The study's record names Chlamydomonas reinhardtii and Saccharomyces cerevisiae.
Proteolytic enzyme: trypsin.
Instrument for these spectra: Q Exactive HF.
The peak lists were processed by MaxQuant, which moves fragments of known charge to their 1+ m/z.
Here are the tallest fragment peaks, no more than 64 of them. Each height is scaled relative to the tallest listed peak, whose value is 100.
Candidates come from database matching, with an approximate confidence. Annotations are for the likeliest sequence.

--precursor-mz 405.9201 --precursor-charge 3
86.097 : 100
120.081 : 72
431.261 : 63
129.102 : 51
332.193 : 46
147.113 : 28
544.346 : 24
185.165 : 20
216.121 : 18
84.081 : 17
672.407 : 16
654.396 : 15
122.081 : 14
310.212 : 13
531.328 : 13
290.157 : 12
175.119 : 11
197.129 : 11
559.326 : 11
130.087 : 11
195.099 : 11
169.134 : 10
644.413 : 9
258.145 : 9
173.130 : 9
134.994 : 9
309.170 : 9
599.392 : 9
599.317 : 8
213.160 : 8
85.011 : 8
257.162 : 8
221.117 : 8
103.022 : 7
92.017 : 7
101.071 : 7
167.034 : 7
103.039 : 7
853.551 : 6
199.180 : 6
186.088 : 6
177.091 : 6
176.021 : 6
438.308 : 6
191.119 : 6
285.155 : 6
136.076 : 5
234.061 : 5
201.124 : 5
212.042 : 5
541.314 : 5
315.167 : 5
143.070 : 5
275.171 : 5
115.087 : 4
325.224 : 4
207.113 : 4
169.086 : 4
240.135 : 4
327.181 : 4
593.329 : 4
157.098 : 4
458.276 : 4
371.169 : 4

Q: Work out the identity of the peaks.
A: 84.081 (Imm-K-NH3), 86.097 (Imm-L/I), 101.071 (Imm-Q), 120.081 (Imm-F), 129.102 (y1-H2O), 130.087 (y1-NH3), 147.113 (y1), 157.098 (int VG), 169.134 (int PV-CO), 185.165 (int VL-CO), 186.088 (int GQ), 197.129 (int PV), 207.113 (a2), 213.160 (int VL), 257.162 (y2-H2O), 258.145 (y2-NH3), 275.171 (y2), 285.155 (int VGQ), 310.212 (int PVL), 315.167 (y3-NH3), 325.224 (int KPV), 332.193 (y3), 431.261 (y4), 438.308 (int KPVL), 531.328 (a5), 541.314 (b5-H2O), 544.346 (y5), 559.326 (b5), 644.413 (a6), 654.396 (b6-H2O), 672.407 (b6), 853.551 (y8)

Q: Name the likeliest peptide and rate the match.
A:
* FSKPVLIVGQK (confidence 0.99)

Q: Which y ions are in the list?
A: y1, y2, y3, y4, y5 and y8.

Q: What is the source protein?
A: Exosome complex exonuclease DIS3 (DIS3, Q08162, Saccharomyces cerevisiae), residues 295 to 305.

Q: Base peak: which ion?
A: The peak at m/z 86.097 is the ion Imm-L/I, which here means the immonium ion of leucine or isoleucine.

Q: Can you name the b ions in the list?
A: b5 and b6.